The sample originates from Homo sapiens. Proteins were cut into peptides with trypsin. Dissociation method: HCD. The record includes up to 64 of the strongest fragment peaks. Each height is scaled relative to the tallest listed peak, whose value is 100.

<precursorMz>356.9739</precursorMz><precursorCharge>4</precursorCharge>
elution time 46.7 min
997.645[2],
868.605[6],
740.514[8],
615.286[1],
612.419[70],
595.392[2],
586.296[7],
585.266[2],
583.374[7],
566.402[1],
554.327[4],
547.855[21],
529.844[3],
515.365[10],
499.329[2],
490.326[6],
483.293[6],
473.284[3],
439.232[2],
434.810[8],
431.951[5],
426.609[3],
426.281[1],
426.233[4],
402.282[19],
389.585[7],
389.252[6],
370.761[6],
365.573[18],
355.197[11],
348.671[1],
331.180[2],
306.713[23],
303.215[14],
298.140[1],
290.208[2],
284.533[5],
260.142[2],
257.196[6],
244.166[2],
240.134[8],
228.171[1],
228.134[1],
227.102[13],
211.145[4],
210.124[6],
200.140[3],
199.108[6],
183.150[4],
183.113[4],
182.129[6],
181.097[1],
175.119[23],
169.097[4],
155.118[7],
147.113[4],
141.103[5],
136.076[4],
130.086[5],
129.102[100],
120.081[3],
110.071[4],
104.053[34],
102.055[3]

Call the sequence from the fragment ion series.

The precursor m/z of 356.9739 at charge 4+ translates to a neutral mass of 1423.866 Da.

y ladder as read from the C-terminus, with water plus a proton (19.018) as the base:
y1 175.119: +156.101 = R
y2 303.215: +128.096 = K
y3 402.282: +99.067 = V
y4 515.365: +113.083 = L/I
y5 612.419: +97.054 = P
y6 740.514: +128.095 = K
y7 868.605: +128.091 = K
y8 997.645: +129.040 = E
What is left from the last y ion to MH+: 427.23 = unidentified residues

b ladder (N-terminus first), start = proton (1.007):
b2 260.142: +259.135 = a gap consistent with K + M
b3 331.180: +71.038 = A

Joining the ladders at b 331.180 and y 997.645: 97.06 = P

Putting the steps together: {259.135}APEKKPLVKR. This is not a full sequence. I and L are not distinguished.

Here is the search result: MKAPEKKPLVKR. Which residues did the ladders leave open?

Gap 259.135 -> MK (259.135)
The peptide's calculated mass is 1423.870 Da.

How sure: 0.99
Identified fragments: y1 at 175.119, y2 at 303.215, y3 at 402.282, y4 at 515.365, y5 at 612.419, y5++ at 306.713, y6 at 740.514, y6++ at 370.761, y7 at 868.605, y7++ at 434.810, y7+++ at 290.208, y8 at 997.645, y8++ at 499.329, y9++ at 547.855, y9+++ at 365.573, y10++ at 583.374, y10+++ at 389.252, y11+++ at 431.951, b2 at 260.142, b3 at 331.180, y5-NH3 at 595.392, y8-H2O++ at 490.326, int AP-CO at 141.103, int AP at 169.097, int PL-CO at 183.150, int PE-CO at 199.108, int KA at 200.140, int PL at 211.145, int PE at 227.102, int VK at 228.171, int KK at 257.196, int APE at 298.140, int PEK at 355.197, int KAPE at 426.233, int PEKK at 483.293, E immonium at 102.055, M immonium at 104.053, y10+++ isotope at 389.585